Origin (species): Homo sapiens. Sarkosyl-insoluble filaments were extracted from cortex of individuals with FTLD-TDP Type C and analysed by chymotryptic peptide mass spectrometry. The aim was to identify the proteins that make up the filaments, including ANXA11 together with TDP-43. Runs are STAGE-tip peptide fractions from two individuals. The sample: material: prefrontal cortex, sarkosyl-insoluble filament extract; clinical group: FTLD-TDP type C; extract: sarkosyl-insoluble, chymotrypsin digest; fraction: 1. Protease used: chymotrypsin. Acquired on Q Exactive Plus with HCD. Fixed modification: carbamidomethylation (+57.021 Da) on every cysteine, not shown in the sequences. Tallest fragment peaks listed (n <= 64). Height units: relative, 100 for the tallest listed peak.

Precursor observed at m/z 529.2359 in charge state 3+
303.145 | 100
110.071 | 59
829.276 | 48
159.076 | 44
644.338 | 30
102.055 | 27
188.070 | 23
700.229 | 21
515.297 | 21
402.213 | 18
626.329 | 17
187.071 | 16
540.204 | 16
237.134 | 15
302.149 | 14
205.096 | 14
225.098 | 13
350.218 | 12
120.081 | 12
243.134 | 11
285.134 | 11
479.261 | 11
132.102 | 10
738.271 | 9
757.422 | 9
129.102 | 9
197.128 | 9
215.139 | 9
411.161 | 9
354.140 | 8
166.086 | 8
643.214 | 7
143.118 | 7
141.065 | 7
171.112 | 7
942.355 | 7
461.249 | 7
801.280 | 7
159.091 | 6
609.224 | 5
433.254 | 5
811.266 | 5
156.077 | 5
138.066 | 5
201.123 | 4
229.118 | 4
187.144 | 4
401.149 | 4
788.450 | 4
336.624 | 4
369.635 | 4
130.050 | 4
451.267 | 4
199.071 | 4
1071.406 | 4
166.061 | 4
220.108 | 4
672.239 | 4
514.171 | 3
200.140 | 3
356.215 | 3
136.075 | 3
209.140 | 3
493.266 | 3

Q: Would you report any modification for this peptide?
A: No, there is none to report.

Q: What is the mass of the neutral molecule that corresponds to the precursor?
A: From (m/z − 1.00728) × 3 we get 1584.686 Da.

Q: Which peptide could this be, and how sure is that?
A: DASHECELELVHF
Confidence: 99%

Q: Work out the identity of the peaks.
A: 166.09 y1, 303.15 y2, 402.21 y3, 515.30 y4, 644.34 y5, 757.42 y6, 187.07 b2, 411.16 b4, 540.20 b5, 700.23 b6, 829.28 b7, 942.36 b8, 1071.41 b9, 285.13 y2-H2O, 626.33 y5-H2O, 811.27 b7-H2O, 159.08 a2, 672.24 a6, 801.28 a7, 209.14 internal VH-CO, 215.14 internal EL-CO, 225.10 internal SH, 237.13 internal VH, 243.13 internal EL, 350.22 internal LVH, 354.14 internal SHE, 356.22 internal LEL, 479.26 internal ELVH, 514.17 internal SHEC, 102.06 immonium E, 110.07 immonium H, 120.08 immonium F